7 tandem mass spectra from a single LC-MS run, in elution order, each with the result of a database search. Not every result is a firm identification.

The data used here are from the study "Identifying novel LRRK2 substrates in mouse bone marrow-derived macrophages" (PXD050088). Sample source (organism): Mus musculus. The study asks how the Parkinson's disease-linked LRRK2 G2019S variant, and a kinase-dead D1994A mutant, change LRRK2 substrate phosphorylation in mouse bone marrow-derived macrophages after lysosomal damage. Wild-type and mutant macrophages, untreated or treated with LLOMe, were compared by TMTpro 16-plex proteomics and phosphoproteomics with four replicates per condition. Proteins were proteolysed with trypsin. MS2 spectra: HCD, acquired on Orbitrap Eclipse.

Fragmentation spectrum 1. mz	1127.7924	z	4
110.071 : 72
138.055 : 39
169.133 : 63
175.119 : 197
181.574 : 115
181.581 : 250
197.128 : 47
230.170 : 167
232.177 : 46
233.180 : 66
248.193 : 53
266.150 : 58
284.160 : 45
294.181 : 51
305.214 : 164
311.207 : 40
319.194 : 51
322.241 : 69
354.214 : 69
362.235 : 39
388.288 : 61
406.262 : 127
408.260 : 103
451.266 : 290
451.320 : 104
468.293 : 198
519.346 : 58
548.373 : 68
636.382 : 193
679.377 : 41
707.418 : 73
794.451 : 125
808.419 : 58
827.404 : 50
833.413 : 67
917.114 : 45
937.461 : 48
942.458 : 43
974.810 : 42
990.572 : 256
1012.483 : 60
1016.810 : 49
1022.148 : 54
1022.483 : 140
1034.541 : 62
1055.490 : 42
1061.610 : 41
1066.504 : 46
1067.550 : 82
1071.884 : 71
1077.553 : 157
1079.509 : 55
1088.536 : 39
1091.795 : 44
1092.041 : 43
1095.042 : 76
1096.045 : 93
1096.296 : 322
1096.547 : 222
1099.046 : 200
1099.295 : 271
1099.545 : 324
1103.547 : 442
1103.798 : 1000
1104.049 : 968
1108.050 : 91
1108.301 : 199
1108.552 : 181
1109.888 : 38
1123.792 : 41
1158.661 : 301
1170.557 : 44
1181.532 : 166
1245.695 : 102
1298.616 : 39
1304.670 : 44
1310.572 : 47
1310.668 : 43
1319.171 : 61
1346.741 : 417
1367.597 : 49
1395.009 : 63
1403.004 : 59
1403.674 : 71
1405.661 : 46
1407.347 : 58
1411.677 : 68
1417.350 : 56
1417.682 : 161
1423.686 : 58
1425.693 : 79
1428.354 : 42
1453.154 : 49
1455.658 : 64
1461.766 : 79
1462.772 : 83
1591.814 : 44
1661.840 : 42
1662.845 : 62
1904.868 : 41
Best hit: [+304.2071]-TLC[+57.0215]EEEDEGHIRPQQAAARPSS[+79.9663]AEDTSPAPVSAPAPPVR
Estimated confidence: tentative
Other candidates: [+304.2071]-TLC[+57.0215]EEEDEGHIRPQQAAARPS[+79.9663]SAEDTSPAPVSAPAPPVR [tentative]
Positional isomers that this scan does not fully resolve.
Assignments for the first candidate: y14 at 1346.74, y12 at 1158.66, y4-NH3 at 451.27, y10 at 990.57, y4 at 468.29, y1 at 175.12, y6 at 636.38, b7 at 1181.53, tag ion at 305.21, b1 at 406.26, y8 at 794.45, y13 at 1245.70, y15 iso1 at 1462.77, y15 at 1461.77, y7 at 707.42, imm H at 110.07, y7++ at 354.21, y17 iso1 at 1662.85, y27-H3PO4++ at 1319.17, b2 at 519.35, internal PAP at 266.15, b4 at 808.42, internal PPV at 294.18, b9 at 1367.60, b5 at 937.46, b8 at 1310.57, b6 at 1066.50, internal PVS at 284.16, b18++ at 1170.56, y17 at 1661.84, b15-NH3++ at 1055.49, b3 at 679.38, y11 at 1061.61, y32+++ at 1109.89

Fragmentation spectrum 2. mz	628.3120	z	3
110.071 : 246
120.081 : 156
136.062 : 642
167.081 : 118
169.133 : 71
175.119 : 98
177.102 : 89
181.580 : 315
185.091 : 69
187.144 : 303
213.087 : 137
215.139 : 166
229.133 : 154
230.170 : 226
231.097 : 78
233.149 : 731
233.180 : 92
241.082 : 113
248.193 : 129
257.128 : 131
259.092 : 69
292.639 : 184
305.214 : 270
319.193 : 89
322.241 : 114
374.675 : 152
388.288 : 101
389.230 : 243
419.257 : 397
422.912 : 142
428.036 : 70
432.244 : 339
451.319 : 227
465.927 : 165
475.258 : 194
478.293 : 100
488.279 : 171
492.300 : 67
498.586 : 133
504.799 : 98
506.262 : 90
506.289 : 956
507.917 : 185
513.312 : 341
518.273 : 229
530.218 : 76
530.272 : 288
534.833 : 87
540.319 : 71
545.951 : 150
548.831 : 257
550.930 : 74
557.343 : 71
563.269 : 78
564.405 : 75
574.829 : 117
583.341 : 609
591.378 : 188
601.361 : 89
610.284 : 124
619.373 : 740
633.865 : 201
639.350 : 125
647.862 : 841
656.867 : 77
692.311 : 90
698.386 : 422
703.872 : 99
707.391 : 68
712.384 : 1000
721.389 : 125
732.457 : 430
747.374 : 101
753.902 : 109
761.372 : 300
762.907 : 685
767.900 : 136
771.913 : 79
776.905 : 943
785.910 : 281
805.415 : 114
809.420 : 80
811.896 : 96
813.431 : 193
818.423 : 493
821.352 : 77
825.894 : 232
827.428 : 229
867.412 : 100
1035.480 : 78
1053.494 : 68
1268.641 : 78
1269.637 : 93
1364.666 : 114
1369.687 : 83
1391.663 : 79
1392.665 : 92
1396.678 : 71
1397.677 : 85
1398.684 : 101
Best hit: [+304.2071]-NSLLHRAS[+79.9663]EEETI
Estimated confidence: firm
Assignments: b10-H3PO4++ at 712.38, b2 at 506.29, b11-H3PO4++ at 776.91, b9-H3PO4++ at 647.86, b3 at 619.37, y2 at 233.15, b8-H3PO4++ at 583.34, b4 at 732.46, b1 at 419.26, b6++ at 513.31, b10++ at 761.37, tag ion at 305.21, b7++ at 548.83, imm H at 110.07, b11++ at 825.89, b12-H3PO4++ at 827.43, a3 at 591.38, b2-H2O at 488.28, y2-H2O at 215.14, internal ET-H2O at 213.09, internal EE-H2O at 241.08, a2 at 478.29, b12-H2O++ at 867.41, b6-NH3++ at 504.80, b3-H2O at 601.36, internal ET at 231.10, b7-NH3++ at 540.32, internal EE at 259.09, y9-H3PO4 at 1053.49

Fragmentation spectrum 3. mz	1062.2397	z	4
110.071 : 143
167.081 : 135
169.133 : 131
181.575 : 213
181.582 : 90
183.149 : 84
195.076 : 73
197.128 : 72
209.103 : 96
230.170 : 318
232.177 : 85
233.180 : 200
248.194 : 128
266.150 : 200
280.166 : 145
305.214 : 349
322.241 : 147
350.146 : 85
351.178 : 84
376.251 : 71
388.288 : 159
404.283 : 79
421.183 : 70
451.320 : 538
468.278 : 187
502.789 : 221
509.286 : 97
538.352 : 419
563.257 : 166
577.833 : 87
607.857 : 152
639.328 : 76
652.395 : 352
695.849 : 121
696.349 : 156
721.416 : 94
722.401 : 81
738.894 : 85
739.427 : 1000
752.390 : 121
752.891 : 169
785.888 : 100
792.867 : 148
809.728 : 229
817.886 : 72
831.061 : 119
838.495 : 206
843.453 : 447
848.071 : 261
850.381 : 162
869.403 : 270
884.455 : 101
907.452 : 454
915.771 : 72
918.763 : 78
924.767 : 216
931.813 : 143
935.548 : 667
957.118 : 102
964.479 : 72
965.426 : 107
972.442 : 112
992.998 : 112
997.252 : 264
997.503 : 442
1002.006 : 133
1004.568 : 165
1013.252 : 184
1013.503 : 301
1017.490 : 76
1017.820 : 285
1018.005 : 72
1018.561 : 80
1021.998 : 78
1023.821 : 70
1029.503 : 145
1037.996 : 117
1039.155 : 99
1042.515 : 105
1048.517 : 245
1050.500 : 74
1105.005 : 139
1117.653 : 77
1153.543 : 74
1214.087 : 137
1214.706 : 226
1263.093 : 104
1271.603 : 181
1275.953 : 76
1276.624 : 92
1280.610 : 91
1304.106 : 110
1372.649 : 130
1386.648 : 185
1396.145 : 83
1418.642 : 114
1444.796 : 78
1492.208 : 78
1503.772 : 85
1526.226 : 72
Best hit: [+304.2071]-M[+15.9949]ESLGS[+79.9663]PRTEEDRENTQIDDTEPLS[+79.9663]PVSNSK[+304.2071]
Estimated confidence: fair
Other candidates: [+304.2071]-M[+15.9949]ES[+79.9663]LGSPRTEEDRENTQIDDTEPLS[+79.9663]PVSNSK[+304.2071] [speculative]
Positional isomers that this scan does not fully resolve.
Assignments for the first candidate: y4 at 739.43, y6 at 935.55, y1 at 451.32, b6-H3PO4 at 907.45, y2 at 538.35, y3 at 652.40, tag ion at 305.21, y9-H3PO4 at 1214.71, y7-H3PO4++ at 502.79, y5 at 838.50, y6++ at 468.28, y7-H3PO4 at 1004.57, b10-H3PO4++ iso1 at 696.35, y9-H3PO4++ at 607.86, b10-H3PO4++ at 695.85, b22-H3PO4++ at 1418.64, y4-H2O at 721.42, y4-NH3 at 722.40, y11-H3PO4 at 1444.80, y8-H3PO4 at 1117.65, b12-H3PO4++ at 817.89

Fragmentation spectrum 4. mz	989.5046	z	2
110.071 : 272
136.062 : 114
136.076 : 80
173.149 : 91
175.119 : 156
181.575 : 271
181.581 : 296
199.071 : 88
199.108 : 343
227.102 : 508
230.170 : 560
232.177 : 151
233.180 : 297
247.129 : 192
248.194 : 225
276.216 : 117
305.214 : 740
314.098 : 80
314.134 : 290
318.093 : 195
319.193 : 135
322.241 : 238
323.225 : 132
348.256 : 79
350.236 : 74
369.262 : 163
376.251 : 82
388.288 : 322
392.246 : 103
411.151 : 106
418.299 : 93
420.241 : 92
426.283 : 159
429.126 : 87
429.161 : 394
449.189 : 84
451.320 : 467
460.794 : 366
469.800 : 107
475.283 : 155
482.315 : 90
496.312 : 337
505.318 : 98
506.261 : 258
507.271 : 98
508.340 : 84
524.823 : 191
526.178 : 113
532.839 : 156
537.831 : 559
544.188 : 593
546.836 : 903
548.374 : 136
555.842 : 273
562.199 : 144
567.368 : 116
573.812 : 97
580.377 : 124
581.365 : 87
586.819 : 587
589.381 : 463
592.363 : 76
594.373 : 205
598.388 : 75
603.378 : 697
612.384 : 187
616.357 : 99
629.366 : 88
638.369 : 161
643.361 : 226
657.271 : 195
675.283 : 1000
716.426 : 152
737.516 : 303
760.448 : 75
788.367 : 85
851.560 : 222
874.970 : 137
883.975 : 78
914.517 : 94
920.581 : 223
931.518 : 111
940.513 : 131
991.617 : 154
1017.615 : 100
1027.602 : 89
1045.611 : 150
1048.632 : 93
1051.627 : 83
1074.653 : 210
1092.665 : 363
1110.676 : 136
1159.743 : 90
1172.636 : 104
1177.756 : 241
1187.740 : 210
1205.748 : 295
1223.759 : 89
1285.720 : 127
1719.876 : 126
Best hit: [+304.2071]-K[+304.2071]NS[+79.9663]ATIPESDDL
Estimated confidence: firm
Assignments: y6 at 675.28, tag ion at 305.21, b6-H3PO4++ at 603.38, internal PESDD at 544.19, internal PESD at 429.16, b5-H3PO4 at 1092.67, b1 at 737.52, b6-H3PO4 at 1205.75, internal PES at 314.13, b6-H2O++ at 643.36, b3-H3PO4 at 920.58, b2 at 851.56, y6-H2O at 657.27, internal SDD at 318.09, y2 at 247.13, b4-H3PO4 at 991.62, b8-H3PO4++ at 716.43, b11-H3PO4++ at 874.97, prec-H3PO4++ at 940.51, b6-H2O at 1285.72, b5-H2O at 1172.64, y7 at 788.37, y4 at 449.19

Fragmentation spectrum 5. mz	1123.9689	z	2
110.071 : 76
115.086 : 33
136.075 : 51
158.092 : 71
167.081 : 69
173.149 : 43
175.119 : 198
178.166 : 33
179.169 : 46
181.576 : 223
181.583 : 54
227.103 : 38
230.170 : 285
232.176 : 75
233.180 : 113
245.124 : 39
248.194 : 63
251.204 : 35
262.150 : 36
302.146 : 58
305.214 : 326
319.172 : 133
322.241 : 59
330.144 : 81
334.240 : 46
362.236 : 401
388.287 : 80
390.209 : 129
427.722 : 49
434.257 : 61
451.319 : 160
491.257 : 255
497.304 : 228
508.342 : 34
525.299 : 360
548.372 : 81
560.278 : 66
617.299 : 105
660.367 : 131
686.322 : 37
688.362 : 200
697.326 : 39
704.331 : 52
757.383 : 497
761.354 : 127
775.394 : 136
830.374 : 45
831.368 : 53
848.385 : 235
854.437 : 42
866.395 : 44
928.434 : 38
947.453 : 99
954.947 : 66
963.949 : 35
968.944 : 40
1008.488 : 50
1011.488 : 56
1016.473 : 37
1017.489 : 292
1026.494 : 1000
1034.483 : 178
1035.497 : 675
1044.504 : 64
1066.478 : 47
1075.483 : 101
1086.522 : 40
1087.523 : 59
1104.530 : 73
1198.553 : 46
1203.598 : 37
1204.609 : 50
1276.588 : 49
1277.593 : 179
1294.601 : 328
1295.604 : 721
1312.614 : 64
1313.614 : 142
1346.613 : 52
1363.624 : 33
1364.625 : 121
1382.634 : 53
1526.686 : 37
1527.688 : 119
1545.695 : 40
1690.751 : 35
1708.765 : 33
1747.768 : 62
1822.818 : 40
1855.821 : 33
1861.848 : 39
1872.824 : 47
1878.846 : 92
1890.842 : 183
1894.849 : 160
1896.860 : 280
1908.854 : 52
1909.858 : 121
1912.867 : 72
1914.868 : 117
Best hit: [+304.2071]-GYYS[+79.9663]PYSVSGSGS[+79.9663]TAGSR
Estimated confidence: good
Assignments: b4-H3PO4 at 757.38, b1 at 362.24, b2 at 525.30, y14-H3PO4 at 1294.60, tag ion at 305.21, b6-H3PO4 at 1017.49, y5 at 491.26, y10-H3PO4 at 848.39, a2 at 497.30, b3 at 688.36, y1 at 175.12, y12-H3PO4 at 1034.48, y3 at 319.17, a3 at 660.37, y4 at 390.21, y9-H3PO4 at 761.35, y7-H3PO4 at 617.30, y11-H3PO4 at 947.45, b7-H3PO4 at 1104.53, y1-NH3 at 158.09, y6-H3PO4 at 560.28, y3-NH3 at 302.15, y8-H3PO4 at 704.33, imm Y at 136.08, b8-H3PO4 iso1 at 1204.61, a1 at 334.24, b5-H3PO4 at 854.44, y2-NH3 at 245.12, b8-H3PO4 at 1203.60, y2 at 262.15

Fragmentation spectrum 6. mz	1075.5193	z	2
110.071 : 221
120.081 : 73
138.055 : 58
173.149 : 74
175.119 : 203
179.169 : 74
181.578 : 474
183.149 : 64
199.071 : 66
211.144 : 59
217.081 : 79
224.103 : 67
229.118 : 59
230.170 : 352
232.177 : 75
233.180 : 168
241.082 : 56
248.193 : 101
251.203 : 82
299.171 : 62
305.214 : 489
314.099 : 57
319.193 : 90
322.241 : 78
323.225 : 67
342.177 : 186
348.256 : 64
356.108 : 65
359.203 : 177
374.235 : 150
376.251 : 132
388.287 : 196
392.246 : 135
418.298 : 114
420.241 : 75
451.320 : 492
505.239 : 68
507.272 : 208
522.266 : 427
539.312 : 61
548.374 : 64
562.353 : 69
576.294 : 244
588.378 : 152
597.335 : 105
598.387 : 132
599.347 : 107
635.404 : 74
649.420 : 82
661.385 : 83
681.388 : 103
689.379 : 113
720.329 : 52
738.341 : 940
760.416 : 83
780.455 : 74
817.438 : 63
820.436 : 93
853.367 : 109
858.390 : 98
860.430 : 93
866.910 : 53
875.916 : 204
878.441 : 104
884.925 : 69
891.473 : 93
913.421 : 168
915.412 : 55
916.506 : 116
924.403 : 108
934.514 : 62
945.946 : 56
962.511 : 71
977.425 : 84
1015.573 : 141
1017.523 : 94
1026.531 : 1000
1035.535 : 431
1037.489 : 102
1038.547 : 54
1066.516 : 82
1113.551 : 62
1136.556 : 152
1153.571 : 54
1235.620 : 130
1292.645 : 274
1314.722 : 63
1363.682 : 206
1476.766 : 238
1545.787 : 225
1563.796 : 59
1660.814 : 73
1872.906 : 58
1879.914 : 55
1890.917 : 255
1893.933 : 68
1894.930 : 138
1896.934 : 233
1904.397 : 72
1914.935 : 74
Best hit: [+304.2071]-SDS[+79.9663]LAGVVIADSEYPSR
Estimated confidence: firm
Assignments: prec-H3PO4++ at 1026.53, y6 at 738.34, tag ion at 305.21, y4 at 522.27, y12 at 1292.65, b3-H3PO4 at 576.29, y14 at 1476.77, y15-H3PO4 at 1545.79, b2 at 507.27, y13 at 1363.68, y1 at 175.12, y3-NH3 at 342.18, y3 at 359.20, y10 at 1136.56, b8-H3PO4 at 1015.57, b1 at 392.25, y11 at 1235.62, b7-H3PO4 at 916.51, b4-H3PO4 at 689.38, y7 at 853.37, y8 at 924.40, y9 at 1037.49, b5 at 858.39, b5-H3PO4 at 760.42, prec-H2O++ at 1066.52, internal SE at 217.08, y16-H3PO4 at 1660.81, y4-NH3 at 505.24, internal SE-H2O at 199.07, b6-H3PO4 at 817.44, b11-H3PO4 at 1314.72, b8 at 1113.55, b6 at 915.41, y6-H2O at 720.33

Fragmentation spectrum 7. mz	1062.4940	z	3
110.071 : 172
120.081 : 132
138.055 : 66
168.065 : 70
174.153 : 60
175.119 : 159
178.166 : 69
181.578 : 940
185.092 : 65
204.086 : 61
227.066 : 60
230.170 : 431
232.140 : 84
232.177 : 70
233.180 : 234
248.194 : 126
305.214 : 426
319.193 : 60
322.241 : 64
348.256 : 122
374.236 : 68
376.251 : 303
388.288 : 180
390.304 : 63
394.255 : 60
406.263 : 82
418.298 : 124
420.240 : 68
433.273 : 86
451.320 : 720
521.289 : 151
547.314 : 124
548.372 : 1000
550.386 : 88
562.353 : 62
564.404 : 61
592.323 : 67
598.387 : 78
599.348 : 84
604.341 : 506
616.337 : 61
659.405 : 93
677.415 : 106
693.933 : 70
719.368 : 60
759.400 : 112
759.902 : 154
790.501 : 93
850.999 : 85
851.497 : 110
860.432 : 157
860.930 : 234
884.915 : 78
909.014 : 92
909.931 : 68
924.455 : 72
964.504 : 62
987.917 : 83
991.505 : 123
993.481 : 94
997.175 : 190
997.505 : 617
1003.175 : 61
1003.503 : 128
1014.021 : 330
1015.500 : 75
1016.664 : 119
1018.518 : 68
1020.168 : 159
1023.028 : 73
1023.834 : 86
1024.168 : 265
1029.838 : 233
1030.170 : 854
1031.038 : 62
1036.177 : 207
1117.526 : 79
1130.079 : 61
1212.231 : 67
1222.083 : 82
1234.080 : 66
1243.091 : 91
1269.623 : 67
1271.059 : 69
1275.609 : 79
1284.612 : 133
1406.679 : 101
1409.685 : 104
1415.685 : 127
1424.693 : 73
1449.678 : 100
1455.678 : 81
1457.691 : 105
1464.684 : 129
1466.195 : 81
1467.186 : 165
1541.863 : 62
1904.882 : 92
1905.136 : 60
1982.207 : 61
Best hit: [+304.2071]-TDAS[+79.9663]SASSFLDSDELERTGIDLGTTGR
Estimated confidence: tentative
Other candidates: [+304.2071]-TDASSASS[+79.9663]FLDSDELERTGIDLGTTGR [speculative]; [+304.2071]-TDASS[+79.9663]ASSFLDSDELERTGIDLGTTGR [speculative]
Positional isomers that this scan does not fully resolve.
Assignments for the first candidate: y6 at 604.34, tag ion at 305.21, y16++ iso1 at 860.93, prec-H3PO4+++ at 1029.84, y1 at 175.12, y16++ at 860.43, y14++ iso1 at 759.90, b2 at 521.29, imm F at 120.08, y14++ at 759.40, b8-H3PO4 at 993.48, y2 at 232.14, b1 at 406.26, b12-H3PO4 at 1455.68, b3 at 592.32, y7 at 719.37